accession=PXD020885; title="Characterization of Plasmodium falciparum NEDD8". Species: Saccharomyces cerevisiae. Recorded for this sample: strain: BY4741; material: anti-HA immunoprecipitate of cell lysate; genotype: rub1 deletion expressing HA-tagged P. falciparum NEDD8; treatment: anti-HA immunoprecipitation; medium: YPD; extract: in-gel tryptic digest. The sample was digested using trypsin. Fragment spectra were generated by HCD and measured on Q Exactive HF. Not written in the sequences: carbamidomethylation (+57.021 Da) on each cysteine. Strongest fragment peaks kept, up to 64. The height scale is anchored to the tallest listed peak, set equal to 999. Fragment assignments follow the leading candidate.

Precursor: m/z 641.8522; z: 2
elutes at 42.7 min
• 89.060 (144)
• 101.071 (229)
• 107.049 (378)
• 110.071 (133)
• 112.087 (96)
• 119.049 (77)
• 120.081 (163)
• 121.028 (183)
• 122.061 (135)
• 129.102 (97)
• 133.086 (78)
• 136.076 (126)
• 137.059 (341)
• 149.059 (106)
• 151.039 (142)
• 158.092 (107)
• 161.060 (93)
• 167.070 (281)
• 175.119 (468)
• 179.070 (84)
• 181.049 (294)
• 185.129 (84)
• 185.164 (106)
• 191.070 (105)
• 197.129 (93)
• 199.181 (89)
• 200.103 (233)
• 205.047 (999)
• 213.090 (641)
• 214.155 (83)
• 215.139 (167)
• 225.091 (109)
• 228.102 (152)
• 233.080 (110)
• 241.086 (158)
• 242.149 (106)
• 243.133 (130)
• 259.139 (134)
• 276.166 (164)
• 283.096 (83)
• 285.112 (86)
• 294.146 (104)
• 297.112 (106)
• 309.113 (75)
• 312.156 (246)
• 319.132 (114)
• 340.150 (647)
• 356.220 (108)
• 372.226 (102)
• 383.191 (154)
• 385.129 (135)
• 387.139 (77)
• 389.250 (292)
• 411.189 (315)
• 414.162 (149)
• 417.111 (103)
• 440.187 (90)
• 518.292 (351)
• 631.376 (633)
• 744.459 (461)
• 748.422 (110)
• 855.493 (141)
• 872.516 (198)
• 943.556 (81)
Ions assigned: [(175.119, "y(1)"), (276.166, "y(2)"), (389.250, "y(3)"), (518.292, "y(4)"), (631.376, "y(5)"), (744.459, "y(6)"), (872.516, "y(7)"), (943.556, "y(8)"), (340.150, "b(3)"), (411.189, "b(4)"), (158.092, "y(1)-NH3"), (259.139, "y(2)-NH3"), (372.226, "y(3)-NH3"), (855.493, "y(7)-NH3"), (312.156, "a(3)"), (383.191, "a(4)"), (356.220, "internal IIE"), (101.071, "imm Q"), (112.087, "imm R-NH3")]
Rank 1: (pyro)-QDLAQIIELTR (99%)
Modifications: cyclisation to pyroglutamate on the N-terminus
Theoretical neutral mass: 1281.6929 Da
Error: -2.4 ppm
Explained intensity: 40%
Protein match: Aldehyde dehydrogenase [NAD(P)+] 2 (ALD3, P54114)
Protein positions: 119-129
Taxon: Saccharomyces cerevisiae
Order taken from the database: Q1-L3